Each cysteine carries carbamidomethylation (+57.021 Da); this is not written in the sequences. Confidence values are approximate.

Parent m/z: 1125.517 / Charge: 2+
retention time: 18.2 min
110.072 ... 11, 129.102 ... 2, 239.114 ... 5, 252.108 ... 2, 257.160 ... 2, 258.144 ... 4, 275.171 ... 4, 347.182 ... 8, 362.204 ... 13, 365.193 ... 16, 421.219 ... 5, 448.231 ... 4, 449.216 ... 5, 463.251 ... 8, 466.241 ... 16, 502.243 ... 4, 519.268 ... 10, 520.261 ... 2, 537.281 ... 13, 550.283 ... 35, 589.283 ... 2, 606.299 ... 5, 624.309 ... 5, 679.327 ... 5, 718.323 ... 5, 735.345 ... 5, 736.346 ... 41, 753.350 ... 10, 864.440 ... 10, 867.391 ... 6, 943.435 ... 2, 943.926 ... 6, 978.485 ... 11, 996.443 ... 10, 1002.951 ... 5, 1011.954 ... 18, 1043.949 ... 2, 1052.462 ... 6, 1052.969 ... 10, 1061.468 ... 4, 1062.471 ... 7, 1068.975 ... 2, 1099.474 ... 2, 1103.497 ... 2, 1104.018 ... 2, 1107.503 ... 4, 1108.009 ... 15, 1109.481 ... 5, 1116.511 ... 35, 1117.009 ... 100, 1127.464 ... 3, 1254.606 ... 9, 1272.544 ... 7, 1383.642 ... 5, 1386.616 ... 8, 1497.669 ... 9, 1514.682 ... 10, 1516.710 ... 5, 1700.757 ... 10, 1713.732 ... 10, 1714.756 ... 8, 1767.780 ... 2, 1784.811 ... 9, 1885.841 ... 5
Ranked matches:
1) INHTASENEEFNKGESTSQK, 99%
PTMs: none | Formula: C92H144N28O38 | Theoretical neutral mass: 2249.0196 Da | Share of listed intensity explained: 86% | Protein: Sentrin-specific protease 6 (SENP6, Q9GZR1) | Precursor neutral mass: 2249.019 Da | Stretches of unproven order: E10-F11
Labelled peaks:
  110.072 immonium H
  129.102 y1-18
  239.114 internal HT
  252.108 internal NH
  257.160 y2-18
  258.144 y2-17
  275.171 y2
  347.182 b3-18
  362.204 y3
  365.193 b3
  448.231 b4-18
  449.216 b4-17
  463.251 y4
  466.241 b4
  519.268 b5-18
  520.261 b5-17
  537.281 b5
  550.283 y5
  606.299 b6-18
  624.309 b6
  679.327 y6
  735.345 b7-18
  736.346 y7
  753.350 b7
  864.440 y8
  867.391 b8
  943.435 y17(2+)
  978.485 y9
  996.443 b9
  1002.951 y18-18(2+)
  1011.954 y18(2+)
  1043.949 b19-17(2+)
  1052.462 b19(2+)
  1052.969 b19(2+) M+1
  1068.975 y19(2+)
  1116.511 parent-18(2+)
  1117.009 parent-17(2+)
  1254.606 y11
  1272.544 b11
  1383.642 y12
  1497.669 y13
  1514.682 b13
  1700.757 b15
  1713.732 y15
  1767.780 y16-17
  1784.811 y16
  1885.841 y17

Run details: Species: Homo sapiens. Proteolysis was carried out with trypsin. Fragmentation was carried out by HCD.